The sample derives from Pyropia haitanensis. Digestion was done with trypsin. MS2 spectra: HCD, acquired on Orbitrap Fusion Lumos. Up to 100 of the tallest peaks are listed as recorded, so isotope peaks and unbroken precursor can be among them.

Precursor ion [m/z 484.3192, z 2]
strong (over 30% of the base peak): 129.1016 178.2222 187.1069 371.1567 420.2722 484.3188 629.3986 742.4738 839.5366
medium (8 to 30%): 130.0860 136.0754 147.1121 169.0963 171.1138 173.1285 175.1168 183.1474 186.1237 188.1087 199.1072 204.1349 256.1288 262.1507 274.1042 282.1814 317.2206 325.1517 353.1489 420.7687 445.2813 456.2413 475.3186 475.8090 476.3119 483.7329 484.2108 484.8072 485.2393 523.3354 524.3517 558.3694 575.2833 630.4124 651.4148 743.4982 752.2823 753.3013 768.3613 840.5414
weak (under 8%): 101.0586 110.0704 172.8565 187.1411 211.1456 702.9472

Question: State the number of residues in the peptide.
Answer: Number of residues: 9.

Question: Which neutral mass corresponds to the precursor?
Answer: Applying (m/z − 1.00728) × 2 yields 966.624 Da.

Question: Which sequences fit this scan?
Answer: KPLAIQIGK - 0.99

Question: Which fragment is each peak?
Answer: 129.1016 (y1-H2O) | 130.0860 (y1-NH3) | 147.1121 (y1) | 171.1138 (IG internal) | 186.1237 (y2-H2O) | 187.1069 (y2-NH3) | 188.1087 (y2-NH3 isotope) | 204.1349 (y2) | 211.1456 (PL internal) | 282.1814 (PLA internal) | 317.2206 (y3) | 420.2722 (y8++) | 445.2813 (y4) | 475.3186 (precursor-H2O++) | 475.8090 (precursor-NH3++) | 476.3119 (precursor-NH3++ isotope) | 484.3188 (precursor++) | 558.3694 (y5) | 629.3986 (y6) | 651.4148 (b6) | 742.4738 (y7) | 839.5366 (y8) | 840.5414 (y8 isotope)

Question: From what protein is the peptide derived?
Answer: Uncharacterized protein (I4F81_008503, A0ACC3C730, Pyropia yezoensis), residues 127 to 135.